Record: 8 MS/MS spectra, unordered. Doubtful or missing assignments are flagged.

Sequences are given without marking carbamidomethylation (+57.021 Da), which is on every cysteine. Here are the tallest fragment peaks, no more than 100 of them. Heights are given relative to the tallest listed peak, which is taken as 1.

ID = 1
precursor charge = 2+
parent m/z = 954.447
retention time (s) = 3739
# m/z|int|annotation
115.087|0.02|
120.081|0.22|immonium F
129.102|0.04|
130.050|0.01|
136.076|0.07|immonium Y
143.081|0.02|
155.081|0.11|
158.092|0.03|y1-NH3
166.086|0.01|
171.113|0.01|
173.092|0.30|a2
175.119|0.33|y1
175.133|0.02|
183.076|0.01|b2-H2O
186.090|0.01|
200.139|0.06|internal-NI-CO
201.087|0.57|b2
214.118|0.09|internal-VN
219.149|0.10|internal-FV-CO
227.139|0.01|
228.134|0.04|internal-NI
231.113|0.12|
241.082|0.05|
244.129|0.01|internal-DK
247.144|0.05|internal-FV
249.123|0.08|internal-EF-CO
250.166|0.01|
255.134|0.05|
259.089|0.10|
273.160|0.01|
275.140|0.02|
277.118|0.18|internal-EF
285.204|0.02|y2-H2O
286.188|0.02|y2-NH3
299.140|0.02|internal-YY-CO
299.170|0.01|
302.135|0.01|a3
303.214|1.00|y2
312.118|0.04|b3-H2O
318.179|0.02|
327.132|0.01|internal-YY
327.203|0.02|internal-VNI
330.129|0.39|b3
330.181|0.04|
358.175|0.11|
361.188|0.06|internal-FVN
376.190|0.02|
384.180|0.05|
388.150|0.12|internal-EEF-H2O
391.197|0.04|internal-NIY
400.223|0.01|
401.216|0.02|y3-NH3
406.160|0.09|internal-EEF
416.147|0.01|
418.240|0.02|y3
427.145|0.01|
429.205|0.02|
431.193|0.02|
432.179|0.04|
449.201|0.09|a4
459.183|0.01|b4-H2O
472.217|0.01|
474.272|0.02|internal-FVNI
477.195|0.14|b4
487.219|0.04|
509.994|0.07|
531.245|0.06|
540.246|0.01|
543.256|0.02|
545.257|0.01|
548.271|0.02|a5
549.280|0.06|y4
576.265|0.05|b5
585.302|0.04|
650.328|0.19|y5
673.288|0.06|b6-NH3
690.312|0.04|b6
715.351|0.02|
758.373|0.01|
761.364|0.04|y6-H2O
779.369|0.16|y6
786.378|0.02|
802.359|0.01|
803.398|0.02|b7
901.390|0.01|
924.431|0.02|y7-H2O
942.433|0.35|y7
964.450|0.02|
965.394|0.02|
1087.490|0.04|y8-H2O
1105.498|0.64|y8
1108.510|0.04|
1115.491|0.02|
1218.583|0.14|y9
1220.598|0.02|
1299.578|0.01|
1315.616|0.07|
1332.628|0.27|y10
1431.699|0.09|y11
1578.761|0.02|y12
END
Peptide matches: {"AEEFVNIYYETMDKR": "99%"}
Chemical formula: C85H126N20O28S
Taxon: Homo sapiens

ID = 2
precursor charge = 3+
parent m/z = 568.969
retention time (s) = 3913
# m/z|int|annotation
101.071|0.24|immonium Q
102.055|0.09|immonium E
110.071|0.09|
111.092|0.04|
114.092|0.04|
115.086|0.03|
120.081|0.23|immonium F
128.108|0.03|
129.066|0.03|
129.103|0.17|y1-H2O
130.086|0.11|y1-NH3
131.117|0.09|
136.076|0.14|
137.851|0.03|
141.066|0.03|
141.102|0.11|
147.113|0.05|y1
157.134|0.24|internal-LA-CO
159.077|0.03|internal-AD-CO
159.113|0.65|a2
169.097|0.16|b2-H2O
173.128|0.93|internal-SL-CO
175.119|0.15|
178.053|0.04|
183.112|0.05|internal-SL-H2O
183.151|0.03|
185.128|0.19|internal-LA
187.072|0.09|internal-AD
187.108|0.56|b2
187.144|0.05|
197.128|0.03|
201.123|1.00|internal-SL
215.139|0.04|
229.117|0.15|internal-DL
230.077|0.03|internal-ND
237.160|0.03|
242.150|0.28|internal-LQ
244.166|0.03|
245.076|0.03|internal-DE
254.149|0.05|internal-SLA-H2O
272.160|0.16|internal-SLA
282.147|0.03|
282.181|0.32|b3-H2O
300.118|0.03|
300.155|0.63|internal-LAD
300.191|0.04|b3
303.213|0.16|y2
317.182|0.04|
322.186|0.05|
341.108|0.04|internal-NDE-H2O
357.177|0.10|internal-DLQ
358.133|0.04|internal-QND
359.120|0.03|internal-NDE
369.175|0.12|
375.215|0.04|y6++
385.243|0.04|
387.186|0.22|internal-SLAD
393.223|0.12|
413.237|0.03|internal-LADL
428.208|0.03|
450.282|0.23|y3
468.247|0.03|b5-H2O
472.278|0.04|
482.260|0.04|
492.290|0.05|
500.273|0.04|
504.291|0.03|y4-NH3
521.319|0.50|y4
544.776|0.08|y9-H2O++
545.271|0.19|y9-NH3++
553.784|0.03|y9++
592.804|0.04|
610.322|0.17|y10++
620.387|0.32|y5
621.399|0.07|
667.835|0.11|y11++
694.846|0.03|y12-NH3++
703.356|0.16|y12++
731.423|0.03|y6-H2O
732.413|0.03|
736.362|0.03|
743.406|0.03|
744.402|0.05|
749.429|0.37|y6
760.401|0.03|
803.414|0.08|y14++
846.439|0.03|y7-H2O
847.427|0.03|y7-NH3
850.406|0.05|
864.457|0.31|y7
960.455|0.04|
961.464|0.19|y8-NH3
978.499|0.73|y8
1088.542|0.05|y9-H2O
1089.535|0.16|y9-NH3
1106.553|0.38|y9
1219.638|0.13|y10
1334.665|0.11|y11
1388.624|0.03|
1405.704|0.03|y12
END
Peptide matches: {"VSLADLQNDEVAFRK": "99%"}
Chemical formula: C74H121N21O25
Taxon: Homo sapiens

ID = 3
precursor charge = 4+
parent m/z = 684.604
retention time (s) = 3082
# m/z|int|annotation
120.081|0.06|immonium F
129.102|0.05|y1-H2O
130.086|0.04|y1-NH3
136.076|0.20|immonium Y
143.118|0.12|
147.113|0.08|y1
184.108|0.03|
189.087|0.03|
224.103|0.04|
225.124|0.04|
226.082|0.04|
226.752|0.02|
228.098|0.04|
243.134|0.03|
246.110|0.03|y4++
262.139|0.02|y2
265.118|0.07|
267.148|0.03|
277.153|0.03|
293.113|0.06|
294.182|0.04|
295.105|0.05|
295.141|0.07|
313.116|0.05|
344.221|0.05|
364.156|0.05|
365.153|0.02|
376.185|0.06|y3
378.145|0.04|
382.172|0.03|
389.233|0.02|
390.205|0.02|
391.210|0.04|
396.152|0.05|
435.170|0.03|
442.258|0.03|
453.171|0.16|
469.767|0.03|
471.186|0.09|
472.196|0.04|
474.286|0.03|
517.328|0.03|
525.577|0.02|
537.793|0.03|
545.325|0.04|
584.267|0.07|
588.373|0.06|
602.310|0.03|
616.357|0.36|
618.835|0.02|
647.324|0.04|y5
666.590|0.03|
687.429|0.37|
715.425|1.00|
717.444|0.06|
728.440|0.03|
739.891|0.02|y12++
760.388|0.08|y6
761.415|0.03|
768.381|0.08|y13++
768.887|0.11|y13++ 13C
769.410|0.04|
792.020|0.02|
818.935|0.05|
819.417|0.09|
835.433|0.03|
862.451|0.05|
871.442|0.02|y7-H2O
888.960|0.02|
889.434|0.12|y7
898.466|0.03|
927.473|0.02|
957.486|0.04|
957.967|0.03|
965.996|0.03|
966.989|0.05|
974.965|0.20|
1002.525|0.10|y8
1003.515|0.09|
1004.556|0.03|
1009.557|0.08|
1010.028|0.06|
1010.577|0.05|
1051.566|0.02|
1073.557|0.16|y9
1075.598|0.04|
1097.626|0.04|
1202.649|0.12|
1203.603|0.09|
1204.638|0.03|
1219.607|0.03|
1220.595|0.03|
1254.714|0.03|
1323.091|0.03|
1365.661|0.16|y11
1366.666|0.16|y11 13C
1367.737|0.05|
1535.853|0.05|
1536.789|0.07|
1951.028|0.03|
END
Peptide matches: {"(+42.01)-LFRAAVPSGASTGIYEALELRDNDK": "99%"}
Chemical formula: C120H191N33O40
Taxon: Homo sapiens

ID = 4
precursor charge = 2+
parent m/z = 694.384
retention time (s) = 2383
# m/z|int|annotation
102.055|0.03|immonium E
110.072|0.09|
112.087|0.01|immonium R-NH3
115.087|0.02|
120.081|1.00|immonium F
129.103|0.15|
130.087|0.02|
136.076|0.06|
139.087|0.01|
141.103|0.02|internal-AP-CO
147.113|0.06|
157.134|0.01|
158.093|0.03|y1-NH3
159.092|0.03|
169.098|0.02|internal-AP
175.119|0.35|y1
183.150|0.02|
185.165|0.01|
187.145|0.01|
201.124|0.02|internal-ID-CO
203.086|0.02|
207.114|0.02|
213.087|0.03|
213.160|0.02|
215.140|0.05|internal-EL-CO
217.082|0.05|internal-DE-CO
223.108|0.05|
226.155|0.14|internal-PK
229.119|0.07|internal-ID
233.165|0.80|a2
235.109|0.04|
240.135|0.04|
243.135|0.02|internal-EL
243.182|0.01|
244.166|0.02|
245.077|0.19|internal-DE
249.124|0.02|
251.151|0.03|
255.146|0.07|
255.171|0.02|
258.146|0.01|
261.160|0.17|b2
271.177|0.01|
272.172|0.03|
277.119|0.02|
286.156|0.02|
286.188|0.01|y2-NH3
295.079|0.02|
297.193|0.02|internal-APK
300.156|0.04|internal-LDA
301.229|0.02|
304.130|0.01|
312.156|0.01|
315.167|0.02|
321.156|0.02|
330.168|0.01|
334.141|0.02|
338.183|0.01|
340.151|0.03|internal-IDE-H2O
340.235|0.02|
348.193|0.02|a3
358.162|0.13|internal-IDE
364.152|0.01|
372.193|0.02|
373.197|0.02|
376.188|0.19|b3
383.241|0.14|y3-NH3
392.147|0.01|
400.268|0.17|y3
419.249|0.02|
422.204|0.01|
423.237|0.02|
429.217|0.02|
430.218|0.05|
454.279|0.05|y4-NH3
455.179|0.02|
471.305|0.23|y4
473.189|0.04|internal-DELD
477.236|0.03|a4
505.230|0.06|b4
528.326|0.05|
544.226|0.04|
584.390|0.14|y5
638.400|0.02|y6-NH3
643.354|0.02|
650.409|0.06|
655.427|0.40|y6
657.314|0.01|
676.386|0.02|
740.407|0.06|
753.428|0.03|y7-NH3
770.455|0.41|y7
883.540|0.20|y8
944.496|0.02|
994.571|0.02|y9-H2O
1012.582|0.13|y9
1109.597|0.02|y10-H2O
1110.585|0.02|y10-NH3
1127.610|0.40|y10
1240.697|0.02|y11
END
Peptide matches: {"FIDELDAIAPKR": "99%"}
Chemical formula: C63H102N16O19
Taxon: Homo sapiens

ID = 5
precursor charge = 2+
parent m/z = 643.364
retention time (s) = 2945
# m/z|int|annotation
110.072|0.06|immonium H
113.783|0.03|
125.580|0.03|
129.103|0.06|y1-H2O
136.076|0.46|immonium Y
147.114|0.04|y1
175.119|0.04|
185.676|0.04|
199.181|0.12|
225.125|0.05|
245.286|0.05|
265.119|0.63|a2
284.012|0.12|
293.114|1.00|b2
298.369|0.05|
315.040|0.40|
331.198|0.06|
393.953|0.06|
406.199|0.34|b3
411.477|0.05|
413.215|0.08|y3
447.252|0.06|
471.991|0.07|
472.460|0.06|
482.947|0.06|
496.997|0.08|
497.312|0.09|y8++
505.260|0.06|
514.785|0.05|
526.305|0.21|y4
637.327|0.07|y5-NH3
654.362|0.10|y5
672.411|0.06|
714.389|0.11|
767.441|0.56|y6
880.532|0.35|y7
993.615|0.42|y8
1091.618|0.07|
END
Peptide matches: {"YELIIQLHEK": "99%"}
Chemical formula: C60H96N14O17
Taxon: Homo sapiens

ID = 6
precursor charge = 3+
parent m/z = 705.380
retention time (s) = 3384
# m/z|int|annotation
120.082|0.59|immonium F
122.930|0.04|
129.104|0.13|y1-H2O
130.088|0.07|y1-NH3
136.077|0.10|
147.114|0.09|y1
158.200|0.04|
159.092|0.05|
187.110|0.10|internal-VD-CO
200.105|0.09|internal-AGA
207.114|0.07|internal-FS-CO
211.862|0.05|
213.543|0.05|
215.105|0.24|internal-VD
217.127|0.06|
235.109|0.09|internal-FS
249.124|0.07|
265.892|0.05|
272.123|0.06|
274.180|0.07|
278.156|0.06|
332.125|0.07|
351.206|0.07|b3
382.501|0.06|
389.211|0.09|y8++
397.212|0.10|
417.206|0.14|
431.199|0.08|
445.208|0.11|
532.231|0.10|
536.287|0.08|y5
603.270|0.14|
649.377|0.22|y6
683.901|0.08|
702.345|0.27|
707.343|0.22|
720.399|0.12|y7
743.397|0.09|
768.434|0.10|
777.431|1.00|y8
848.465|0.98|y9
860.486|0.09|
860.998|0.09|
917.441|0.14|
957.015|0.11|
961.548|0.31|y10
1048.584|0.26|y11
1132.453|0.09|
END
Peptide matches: {"(+43.01)-PPLPTRVDFSLAGALNAGFK": "90%"}
Chemical formula: C97H152N26O27
Taxon: Homo sapiens

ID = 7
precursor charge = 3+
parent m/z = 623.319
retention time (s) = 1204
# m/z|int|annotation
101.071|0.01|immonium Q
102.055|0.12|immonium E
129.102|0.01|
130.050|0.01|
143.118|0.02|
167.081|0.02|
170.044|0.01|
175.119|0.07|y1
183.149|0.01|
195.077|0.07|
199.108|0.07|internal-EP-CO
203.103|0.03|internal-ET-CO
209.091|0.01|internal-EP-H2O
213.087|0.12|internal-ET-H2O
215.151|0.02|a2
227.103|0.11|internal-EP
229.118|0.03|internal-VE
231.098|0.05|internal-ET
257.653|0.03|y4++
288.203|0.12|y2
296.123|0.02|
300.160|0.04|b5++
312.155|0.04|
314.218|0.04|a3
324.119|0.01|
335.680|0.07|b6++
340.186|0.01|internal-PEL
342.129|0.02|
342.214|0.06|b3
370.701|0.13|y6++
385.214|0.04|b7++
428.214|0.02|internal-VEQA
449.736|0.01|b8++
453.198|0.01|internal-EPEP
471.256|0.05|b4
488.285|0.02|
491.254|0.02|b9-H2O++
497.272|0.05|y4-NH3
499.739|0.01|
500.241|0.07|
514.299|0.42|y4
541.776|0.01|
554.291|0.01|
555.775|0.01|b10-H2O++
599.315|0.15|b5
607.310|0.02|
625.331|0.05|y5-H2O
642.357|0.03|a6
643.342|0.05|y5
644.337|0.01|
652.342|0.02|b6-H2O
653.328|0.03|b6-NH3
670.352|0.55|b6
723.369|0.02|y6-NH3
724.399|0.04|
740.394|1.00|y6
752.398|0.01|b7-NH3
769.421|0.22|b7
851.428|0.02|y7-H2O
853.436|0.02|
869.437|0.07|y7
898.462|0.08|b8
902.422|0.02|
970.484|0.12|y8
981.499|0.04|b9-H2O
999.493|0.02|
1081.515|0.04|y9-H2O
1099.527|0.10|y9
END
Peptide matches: {"(+43.01)-AKVEQAVETEPEPELR": "99%"}
Chemical formula: C79H130N22O30
Taxon: Homo sapiens

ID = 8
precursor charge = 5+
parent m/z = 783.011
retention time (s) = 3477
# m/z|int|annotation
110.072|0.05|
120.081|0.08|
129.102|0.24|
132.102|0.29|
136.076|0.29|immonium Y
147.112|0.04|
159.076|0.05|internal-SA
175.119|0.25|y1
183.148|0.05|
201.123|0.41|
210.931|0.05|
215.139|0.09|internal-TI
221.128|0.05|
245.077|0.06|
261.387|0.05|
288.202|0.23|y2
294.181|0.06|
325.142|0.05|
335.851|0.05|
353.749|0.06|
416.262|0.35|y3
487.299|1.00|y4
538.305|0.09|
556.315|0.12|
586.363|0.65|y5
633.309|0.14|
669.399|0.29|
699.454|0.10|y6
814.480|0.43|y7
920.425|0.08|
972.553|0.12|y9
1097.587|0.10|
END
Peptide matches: {"KEAVAM(+15.99)ESYAKALRMLPTIIADNAGYDSADLVAQLR": "30%", "KEAVAMESYAKALRM(+15.99)LPTIIADNAGYDSADLVAQLR": "30%", "something else": "40%"}

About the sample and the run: Source organism: Homo sapiens. MS2 fragmentation method: HCD.